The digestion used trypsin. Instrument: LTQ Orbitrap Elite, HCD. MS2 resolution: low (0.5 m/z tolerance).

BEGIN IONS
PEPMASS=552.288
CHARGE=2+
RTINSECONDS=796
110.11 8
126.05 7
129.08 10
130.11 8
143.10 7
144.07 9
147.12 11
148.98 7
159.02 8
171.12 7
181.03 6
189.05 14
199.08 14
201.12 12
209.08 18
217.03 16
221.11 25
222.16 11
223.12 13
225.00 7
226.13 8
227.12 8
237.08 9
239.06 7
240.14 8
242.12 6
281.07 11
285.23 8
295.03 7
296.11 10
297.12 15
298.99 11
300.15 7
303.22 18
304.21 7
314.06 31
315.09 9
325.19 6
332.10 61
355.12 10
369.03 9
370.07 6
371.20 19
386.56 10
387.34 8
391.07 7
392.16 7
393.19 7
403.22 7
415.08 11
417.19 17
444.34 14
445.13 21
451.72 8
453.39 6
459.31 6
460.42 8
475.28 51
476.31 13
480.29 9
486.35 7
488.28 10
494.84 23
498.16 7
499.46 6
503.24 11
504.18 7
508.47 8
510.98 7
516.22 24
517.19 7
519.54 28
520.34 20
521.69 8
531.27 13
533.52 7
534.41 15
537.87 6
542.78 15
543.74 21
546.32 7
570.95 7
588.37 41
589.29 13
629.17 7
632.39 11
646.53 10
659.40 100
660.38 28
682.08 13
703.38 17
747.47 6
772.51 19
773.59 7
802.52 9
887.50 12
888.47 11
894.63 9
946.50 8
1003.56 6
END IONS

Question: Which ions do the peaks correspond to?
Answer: 147.12 [y1+ +K], 303.22 [y2+ +R], 475.28 [y4+ +GD], 588.37 [y5+ +I], 659.40 [y6+ +A], 772.51 [y7+ +I], 887.50 [y8+ +D], 444.34 [y8++], 494.84 [y9++ +T], 217.03 [b2+ +DT], 332.10 [b3+ +D], 445.13 [b4+ +I], 516.22 [b5+ +A], 629.17 [b6+ +I], 129.08 [y1-H2O+], 285.23 [y2-H2O+], 199.08 [b2-H2O+], 314.06 [b3-H2O+], 498.16 [b5-H2O+], 189.05 [a2+], 417.19 [a4+], 488.28 [a5+], 476.31 [y4+ 13C], 517.19 [b5+ 13C], 589.29 [y5+ 13C], 660.38 [y6+ 13C], 773.59 [y7+ 13C]

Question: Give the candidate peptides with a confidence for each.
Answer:
  DTDIAIGDRK (very strong)

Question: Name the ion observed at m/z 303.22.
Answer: Ion: y2+. m/z: 303.22. Corresponds to the last 2 residues (RK), charge 1+.

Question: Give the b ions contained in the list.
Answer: b2, b3, b4, b5 and b6.

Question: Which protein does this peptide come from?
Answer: ATPase, P-type (Transporting), HAD superfamily, subfamily IC (Ccel_2465, B8I629, Ruminiclostridium cellulolyticum), residues 181 to 190.

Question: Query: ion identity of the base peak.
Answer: The ion y6+ gives the peak at m/z 659.40; it corresponds to the last 6 residues (AIGDRK), charge 1+.